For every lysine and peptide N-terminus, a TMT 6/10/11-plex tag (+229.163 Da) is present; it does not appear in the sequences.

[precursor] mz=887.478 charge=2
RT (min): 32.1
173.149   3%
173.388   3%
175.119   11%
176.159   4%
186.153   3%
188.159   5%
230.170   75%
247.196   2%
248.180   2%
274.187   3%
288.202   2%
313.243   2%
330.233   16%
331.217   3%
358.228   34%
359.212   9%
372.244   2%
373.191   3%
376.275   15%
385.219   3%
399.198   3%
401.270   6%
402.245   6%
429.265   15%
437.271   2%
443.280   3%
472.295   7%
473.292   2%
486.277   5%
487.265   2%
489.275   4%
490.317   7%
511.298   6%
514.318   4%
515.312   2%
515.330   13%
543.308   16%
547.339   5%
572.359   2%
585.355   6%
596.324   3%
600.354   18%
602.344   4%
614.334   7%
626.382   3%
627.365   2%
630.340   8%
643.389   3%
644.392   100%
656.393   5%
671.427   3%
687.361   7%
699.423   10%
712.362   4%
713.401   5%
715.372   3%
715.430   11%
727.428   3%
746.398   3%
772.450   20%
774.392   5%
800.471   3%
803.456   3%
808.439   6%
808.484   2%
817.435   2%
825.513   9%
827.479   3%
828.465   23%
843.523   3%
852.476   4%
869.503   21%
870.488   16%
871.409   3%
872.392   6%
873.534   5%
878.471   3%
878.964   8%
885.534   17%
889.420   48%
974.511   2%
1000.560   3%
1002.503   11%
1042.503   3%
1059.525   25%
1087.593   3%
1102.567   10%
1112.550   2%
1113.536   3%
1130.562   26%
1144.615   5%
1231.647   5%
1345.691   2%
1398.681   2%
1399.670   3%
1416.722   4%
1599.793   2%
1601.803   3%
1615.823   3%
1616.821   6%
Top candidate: QANSGSDLGAPGNK (near certain)
PTMs: only the fixed ones
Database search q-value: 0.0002
Organism: Drosophila melanogaster
Order not shown by the fragments: none
Annotated peaks:
230.170 → tag ion
330.233 → a1
358.228 → b1
376.275 → y1
401.270 → a2
429.265 → b2
473.292 → y2-NH3
490.317 → y2
515.312 → a3
543.308 → b3
547.339 → y3
602.344 → a4
626.382 → y4-H2O
627.365 → y4-NH3
630.340 → b4
644.392 → y4
687.361 → b5
715.430 → y5
746.398 → a6
772.450 → y6
774.392 → b6
871.409 → b7-H2O
872.392 → b7-NH3
878.471 → parent-H2O++
878.964 → parent-NH3++
885.534 → y7
889.420 → b7
974.511 → a8
1000.560 → y8
1002.503 → b8
1042.503 → b9-NH3
1059.525 → b9
1087.593 → y9
1102.567 → a10
1112.550 → b10-H2O
1113.536 → b10-NH3
1130.562 → b10
1144.615 → y10
1231.647 → y11
1345.691 → y12
1398.681 → b13
1416.722 → y13

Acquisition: Sample species: Drosophila melanogaster. Experimental condition: run type: fraction series; strain: w1118; material: thorax (skeletal muscle), male; mixed conditions: age 1 week and 8 weeks; fraction: 10. The digestion used trypsin. Fragmentation was carried out by HCD, with Orbitrap Fusion as the instrument.